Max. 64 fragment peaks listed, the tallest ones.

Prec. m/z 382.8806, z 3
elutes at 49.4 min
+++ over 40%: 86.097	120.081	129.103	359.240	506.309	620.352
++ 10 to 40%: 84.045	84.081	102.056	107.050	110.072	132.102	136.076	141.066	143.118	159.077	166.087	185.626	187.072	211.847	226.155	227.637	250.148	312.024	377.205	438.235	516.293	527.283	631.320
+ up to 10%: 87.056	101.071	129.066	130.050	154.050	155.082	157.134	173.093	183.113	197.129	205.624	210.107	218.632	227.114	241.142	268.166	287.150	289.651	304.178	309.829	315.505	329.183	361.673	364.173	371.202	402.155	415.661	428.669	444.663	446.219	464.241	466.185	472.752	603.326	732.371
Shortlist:
1. PKTAENFRAL (prob. 0.99)
Modified residues: none
Mass error: +0.6 ppm
Share of listed intensity explained: 51%
Observed mass: 1145.620 Da
Residues the ladder does not order: P1-K2, T3-E5
Annotation: 120.081 = imm(F); 506.309 = y4+; 86.097 = imm(L/I); 359.240 = y3+; 620.352 = y5+; 84.081 = imm(K-NH3); 132.102 = y1+; 84.045 = imm(E-H2O); 102.056 = imm(E); 527.283 = b5+; 226.155 = b2+; 377.205 = precursor-NH3+++; 87.056 = imm(N); 603.326 = y5-NH3+; 155.082 = internal TA-H2O; 173.093 = internal TA; 732.371 = y6-NH3+; 464.241 = b8-NH3++; 472.752 = b8++; 304.178 = internal FR

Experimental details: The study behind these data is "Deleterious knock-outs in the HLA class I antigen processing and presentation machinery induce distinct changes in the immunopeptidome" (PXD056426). The sample is from Homo sapiens. The study examines how knocking out single genes of the HLA class I antigen processing and presentation machinery (B2M, TAP1, TAP2, TAPBP, IRF2, PDIA3, ERAP1, GANAB, SPPL3, CANX, CALR) in isogenic HAP1 cells changes the presented immunopeptidome compared with wild type cells. Three biological replicates per clone were immunoprecipitated for HLA-I peptides and measured by DDA and DIA, alongside shotgun proteomics. Sample conditions: strain: HAP1; material: cultured cells; extract: HLA class I immunopeptides (W6/32 immunoprecipitation). The spectra come from peptides that were not subjected to protease digestion. Mass spectrometer: Q Exactive HF. Fragmentation method: HCD.